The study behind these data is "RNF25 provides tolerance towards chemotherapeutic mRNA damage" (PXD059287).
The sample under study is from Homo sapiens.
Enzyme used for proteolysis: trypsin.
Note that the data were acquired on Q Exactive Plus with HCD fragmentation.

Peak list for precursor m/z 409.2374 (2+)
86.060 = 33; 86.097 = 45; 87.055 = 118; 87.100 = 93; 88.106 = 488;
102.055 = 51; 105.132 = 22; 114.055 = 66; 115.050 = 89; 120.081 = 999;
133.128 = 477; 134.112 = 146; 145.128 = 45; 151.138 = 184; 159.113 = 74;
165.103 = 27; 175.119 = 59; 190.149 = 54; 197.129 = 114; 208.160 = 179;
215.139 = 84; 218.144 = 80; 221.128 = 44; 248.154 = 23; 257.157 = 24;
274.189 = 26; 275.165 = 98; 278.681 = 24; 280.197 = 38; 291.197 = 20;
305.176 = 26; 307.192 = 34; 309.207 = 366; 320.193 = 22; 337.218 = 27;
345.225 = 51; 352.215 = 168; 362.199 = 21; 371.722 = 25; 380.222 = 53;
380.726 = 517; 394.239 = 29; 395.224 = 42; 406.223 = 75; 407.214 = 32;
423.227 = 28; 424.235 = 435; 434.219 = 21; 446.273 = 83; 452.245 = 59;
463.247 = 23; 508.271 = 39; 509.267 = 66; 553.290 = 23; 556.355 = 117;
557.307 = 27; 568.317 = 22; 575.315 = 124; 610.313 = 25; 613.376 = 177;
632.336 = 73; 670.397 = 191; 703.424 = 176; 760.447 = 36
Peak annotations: none
Peptide candidates: no peptide assigned
Precursor neutral mass: 816.460 Da